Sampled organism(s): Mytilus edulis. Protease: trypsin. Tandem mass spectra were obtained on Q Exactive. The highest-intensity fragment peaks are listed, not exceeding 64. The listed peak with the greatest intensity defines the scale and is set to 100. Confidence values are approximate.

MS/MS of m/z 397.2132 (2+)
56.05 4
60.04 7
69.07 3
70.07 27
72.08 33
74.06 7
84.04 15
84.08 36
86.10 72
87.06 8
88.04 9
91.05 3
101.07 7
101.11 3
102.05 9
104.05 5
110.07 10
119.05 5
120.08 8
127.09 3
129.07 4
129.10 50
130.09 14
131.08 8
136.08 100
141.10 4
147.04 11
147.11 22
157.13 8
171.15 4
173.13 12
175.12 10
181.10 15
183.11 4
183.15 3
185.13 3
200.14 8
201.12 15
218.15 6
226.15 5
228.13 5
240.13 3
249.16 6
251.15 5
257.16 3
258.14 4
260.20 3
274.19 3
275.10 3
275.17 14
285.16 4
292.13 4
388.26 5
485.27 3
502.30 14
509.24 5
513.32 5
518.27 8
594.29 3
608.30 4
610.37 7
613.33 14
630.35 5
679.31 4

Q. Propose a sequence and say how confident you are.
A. YQNIGAK 99%

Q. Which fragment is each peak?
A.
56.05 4 ?
60.04 7 ?
69.07 3 ?
70.07 27 ?
72.08 33 ?
74.06 7 ?
84.04 15 immonium Q-NH3
84.08 36 immonium K-NH3
86.10 72 immonium L/I
87.06 8 immonium N
88.04 9 ?
91.05 3 ?
101.07 7 immonium Q
101.11 3 immonium K
102.05 9 ?
104.05 5 ?
110.07 10 ?
119.05 5 ?
120.08 8 ?
127.09 3 ?
129.07 4 int GA
129.10 50 y_1-H2O
130.09 14 y_1-NH3
131.08 8 ?
136.08 100 immonium Y
141.10 4 ?
147.04 11 ?
147.11 22 y_1
157.13 8 ?
171.15 4 ?
173.13 12 ?
175.12 10 ?
181.10 15 ?
183.11 4 ?
183.15 3 ?
185.13 3 ?
200.14 8 y_2-H2O
201.12 15 y_2-NH3
218.15 6 y_2
226.15 5 ?
228.13 5 int NI
240.13 3 ?
249.16 6 ?
251.15 5 ?
257.16 3 y_3-H2O
258.14 4 y_3-NH3
260.20 3 ?
274.19 3 ?
275.10 3 b_2-NH3
275.17 14 y_3
285.16 4 int NIG
292.13 4 b_2
388.26 5 y_4
485.27 3 y_5-NH3
502.30 14 y_5
509.24 5 ?
513.32 5 ?
518.27 8 ?
594.29 3 ?
608.30 4 ?
610.37 7 ?
613.33 14 y_6-NH3
630.35 5 y_6
679.31 4 ?

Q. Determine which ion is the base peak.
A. The peak at m/z 136.08 is immonium Y: the immonium ion of tyrosine.

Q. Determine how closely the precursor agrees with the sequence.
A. Error in ppm: -1.5 (calculated m/z 397.2138).

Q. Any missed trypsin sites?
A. None present.